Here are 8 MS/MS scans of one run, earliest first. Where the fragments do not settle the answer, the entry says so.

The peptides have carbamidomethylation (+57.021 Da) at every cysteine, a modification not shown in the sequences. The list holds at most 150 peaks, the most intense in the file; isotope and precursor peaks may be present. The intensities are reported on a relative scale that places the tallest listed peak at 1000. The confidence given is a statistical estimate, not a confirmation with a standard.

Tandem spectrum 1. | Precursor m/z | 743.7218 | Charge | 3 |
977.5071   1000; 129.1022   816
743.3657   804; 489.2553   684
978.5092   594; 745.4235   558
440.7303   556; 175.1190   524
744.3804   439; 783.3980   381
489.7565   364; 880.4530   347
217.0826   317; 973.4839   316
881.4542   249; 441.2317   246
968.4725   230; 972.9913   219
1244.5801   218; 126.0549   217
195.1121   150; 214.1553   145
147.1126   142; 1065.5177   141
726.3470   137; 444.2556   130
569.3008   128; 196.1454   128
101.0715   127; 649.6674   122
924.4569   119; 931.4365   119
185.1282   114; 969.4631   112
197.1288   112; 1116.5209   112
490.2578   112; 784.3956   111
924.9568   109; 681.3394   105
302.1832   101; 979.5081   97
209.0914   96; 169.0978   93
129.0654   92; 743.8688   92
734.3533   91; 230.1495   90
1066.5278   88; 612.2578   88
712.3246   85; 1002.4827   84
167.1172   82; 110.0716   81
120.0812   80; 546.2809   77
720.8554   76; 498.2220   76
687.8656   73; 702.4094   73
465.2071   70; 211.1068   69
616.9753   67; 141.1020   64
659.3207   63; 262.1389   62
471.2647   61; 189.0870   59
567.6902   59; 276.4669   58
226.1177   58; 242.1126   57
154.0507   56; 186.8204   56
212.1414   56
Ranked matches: unassigned
Measured neutral mass: 2228.144 Da

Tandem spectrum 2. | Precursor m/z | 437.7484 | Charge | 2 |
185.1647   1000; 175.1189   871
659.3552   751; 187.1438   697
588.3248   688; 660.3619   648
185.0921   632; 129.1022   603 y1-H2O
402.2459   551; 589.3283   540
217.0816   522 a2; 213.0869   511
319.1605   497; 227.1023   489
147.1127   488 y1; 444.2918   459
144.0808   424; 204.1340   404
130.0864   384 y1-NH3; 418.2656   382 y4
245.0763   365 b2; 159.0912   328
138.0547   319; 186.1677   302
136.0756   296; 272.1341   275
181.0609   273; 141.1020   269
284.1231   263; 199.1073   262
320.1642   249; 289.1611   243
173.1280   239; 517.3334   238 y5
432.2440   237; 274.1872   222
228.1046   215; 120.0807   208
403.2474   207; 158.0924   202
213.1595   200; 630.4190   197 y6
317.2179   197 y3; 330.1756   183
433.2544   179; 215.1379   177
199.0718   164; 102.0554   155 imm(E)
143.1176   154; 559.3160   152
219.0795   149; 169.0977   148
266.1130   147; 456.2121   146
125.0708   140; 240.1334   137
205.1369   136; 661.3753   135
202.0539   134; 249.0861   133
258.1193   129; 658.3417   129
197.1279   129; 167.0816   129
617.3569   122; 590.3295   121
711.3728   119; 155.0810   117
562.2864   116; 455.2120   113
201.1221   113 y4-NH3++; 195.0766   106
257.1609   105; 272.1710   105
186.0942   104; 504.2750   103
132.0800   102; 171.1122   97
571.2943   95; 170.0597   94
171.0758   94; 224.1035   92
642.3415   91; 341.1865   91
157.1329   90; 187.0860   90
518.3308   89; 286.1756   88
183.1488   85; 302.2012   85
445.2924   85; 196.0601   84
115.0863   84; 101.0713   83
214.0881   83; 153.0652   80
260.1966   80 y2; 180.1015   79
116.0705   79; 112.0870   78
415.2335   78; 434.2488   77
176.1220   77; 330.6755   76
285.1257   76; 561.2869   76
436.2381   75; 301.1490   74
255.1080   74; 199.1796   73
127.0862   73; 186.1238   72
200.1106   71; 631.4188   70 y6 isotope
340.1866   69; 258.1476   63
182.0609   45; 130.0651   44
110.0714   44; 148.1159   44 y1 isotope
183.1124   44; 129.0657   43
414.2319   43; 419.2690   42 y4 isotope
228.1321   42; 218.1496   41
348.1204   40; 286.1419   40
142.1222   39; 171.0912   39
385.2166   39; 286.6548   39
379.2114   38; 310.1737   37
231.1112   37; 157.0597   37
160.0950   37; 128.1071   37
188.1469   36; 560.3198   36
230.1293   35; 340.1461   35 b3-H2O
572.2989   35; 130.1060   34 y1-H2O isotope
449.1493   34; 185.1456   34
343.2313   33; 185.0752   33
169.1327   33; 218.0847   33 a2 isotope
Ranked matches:
1. DEIVTGLK - 90%
Backbone bonds with an ion: 6 of 7
Measured neutral mass: 873.482 Da

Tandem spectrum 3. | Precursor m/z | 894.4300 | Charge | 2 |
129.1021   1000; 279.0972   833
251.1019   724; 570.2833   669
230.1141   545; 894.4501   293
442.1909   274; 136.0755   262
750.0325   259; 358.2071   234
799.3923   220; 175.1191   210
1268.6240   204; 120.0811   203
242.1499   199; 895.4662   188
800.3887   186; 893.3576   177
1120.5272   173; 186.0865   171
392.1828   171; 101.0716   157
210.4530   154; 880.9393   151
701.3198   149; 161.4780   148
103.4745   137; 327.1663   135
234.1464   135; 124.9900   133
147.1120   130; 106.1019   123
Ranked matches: unassigned
Measured neutral mass: 1786.845 Da

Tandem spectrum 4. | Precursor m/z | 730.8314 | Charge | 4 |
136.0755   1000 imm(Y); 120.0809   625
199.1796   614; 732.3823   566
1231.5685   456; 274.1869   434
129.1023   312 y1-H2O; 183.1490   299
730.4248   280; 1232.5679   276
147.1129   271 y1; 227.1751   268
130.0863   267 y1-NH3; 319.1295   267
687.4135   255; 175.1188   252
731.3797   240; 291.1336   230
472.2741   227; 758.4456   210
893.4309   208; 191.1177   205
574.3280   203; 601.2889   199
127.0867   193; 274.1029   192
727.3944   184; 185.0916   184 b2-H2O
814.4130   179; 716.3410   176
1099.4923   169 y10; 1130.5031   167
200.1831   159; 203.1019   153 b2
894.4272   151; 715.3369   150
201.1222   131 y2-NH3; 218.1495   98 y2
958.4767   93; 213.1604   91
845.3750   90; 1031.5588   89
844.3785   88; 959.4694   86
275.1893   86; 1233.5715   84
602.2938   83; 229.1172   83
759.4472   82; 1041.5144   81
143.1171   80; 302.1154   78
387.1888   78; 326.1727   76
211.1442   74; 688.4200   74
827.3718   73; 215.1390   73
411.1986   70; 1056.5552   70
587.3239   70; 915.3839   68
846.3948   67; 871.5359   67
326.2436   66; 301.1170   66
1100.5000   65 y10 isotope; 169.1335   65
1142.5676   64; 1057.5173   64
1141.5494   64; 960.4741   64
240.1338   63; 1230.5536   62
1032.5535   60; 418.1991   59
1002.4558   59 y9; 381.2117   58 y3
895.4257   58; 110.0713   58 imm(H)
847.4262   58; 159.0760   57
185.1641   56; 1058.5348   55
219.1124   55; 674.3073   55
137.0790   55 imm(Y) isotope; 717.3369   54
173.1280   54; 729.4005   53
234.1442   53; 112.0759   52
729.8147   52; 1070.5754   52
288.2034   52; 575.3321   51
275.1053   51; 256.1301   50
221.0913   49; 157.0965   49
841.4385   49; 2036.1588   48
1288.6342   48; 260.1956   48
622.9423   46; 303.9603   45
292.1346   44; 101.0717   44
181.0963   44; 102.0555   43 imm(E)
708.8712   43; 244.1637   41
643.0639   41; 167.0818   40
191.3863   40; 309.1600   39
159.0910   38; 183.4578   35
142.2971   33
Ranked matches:
1. TTYPIDETM(ox)LHDGPPHPSNEGYAYAK - 60%
Measured neutral mass: 2919.296 Da

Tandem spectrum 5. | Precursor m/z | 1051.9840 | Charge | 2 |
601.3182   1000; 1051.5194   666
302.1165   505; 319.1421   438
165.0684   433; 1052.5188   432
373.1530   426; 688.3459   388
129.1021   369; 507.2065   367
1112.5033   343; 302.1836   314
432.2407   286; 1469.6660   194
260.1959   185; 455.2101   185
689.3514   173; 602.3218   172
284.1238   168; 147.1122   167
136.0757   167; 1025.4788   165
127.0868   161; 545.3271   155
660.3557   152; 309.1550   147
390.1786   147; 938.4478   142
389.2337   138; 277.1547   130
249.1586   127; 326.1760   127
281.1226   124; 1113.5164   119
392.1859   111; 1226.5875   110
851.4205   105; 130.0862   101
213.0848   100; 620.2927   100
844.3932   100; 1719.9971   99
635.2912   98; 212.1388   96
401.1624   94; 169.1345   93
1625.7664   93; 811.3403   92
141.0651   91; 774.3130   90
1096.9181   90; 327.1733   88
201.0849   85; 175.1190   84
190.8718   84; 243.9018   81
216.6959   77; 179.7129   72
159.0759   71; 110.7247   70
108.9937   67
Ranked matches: unassigned
Measured neutral mass: 2101.953 Da

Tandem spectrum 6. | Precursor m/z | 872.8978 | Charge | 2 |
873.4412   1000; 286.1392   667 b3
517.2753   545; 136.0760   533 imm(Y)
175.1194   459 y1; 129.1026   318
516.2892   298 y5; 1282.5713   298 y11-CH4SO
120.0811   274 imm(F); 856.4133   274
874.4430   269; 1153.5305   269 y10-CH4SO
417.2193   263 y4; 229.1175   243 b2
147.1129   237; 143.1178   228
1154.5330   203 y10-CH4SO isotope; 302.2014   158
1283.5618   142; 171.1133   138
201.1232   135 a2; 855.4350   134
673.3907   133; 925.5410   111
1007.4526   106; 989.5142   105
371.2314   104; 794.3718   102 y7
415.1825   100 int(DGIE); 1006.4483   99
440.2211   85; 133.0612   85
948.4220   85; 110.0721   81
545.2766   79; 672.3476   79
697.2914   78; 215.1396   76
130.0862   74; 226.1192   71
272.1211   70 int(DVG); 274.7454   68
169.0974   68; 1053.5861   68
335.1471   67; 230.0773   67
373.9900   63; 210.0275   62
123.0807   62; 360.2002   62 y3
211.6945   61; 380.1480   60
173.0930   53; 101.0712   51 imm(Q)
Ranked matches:
1. IDGIEFEM(ox)YDVGGQR - 90%
Backbone bonds with an ion: 7 of 14
Measured neutral mass: 1743.781 Da

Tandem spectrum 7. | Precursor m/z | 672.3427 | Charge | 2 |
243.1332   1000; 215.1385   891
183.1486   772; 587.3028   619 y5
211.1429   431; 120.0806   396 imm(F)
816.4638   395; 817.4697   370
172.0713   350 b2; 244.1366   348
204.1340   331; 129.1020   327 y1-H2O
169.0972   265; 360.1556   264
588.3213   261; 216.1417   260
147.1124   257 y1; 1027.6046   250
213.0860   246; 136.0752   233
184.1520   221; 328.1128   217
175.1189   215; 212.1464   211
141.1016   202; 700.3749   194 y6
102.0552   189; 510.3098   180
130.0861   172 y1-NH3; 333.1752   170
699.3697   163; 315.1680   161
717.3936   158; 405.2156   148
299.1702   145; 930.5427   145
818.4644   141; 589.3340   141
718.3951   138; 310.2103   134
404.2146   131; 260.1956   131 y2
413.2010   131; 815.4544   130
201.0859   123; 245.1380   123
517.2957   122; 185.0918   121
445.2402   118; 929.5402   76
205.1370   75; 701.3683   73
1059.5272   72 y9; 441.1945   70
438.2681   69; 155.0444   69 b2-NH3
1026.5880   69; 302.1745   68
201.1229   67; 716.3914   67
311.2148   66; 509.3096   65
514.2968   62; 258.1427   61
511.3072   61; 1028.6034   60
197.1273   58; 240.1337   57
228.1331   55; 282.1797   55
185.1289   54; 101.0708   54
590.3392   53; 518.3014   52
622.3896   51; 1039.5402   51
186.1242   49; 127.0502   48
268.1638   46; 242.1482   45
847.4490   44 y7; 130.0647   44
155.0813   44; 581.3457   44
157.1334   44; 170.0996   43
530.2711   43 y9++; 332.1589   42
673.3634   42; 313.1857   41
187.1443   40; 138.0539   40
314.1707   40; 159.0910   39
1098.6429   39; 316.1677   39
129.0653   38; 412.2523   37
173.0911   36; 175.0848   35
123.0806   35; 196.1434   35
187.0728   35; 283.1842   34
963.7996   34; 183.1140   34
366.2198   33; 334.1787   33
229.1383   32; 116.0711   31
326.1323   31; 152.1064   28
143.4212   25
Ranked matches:
1. GNIPDFIPDDIK - 90%
Backbone bonds with an ion: 7 of 11
Measured neutral mass: 1342.671 Da

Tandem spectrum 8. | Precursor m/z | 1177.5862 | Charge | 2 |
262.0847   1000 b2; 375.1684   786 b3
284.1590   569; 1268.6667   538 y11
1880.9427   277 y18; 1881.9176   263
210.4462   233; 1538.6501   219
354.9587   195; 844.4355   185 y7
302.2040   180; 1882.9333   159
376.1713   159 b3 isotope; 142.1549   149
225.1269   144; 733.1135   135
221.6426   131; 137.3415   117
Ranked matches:
1. TCIVPGEAGSNPLVDALQDELR - 60%
Measured neutral mass: 2353.158 Da

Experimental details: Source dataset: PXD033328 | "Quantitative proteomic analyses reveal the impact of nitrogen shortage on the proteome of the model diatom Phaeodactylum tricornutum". Species of origin: Phaeodactylum tricornutum. Recorded for this sample: strain: Pt1 CCMP2561; material: cells; time: 7 days. The proteins were cleaved with trypsin. Mass spectrometer Q Exactive HF, fragmentation HCD.